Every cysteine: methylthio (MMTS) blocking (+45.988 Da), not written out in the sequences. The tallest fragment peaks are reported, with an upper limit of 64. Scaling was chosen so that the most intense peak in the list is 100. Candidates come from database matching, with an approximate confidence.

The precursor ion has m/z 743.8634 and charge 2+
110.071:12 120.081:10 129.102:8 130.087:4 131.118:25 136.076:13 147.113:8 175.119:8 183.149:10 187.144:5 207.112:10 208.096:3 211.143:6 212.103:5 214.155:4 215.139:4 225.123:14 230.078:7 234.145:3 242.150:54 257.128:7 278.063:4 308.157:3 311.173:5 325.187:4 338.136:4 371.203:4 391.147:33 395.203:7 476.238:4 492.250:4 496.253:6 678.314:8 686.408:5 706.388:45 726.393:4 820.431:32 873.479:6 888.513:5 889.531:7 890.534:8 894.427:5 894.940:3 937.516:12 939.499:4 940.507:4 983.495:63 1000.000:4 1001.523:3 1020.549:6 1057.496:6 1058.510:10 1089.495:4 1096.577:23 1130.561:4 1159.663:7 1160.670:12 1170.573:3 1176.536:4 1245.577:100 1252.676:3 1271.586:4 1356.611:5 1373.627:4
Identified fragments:
- imm Y, 136.076
- y1, 175.119
- PL-CO internal, 183.149
- LT-CO internal, 187.144
- PL internal, 211.143
- NP internal, 212.103
- a2, 214.155
- LT internal, 215.139
- b2-NH3, 225.123
- b2, 242.150
- QC internal, 278.063
- NPL internal, 325.187
- b3, 391.147
- y3, 395.203
- y8++, 492.250
- y4, 496.253
- y11-H2O++, 678.314
- y6, 706.388
- y7, 820.431
- y8, 983.495
- y9, 1096.577
- y10, 1245.577
- y11-NH3, 1356.611
- y11, 1373.627
Proposed peptide: IQCIYNPLTGYR
Probability correct: 99%
Chemical formula: C66H103N17O18S2 | Monoisotopic mass: 1485.7108 Da | Matched intensity: 65% | Bonds covered: 9 of 11 | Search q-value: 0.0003 | Observed mass: 1485.712 Da

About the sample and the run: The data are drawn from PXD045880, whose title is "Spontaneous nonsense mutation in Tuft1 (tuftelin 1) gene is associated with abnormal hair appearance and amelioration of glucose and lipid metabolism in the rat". The biological material was derived from Rattus norvegicus. The study asks how a spontaneous nonsense mutation in the Tuft1 gene, found in the BXH6 recombinant inbred rat strain, affects glucose and lipid metabolism. Liver proteomes of four wild-type and four Tuft1 mutant BXH6 rats were compared by label-free DDA proteomics. The sample: strain: BXH6 recombinant inbred; material: liver; genotype: Tuft1 nonsense mutant. Protease: trypsin. Instrument and fragmentation method: Orbitrap Exploris 480, HCD.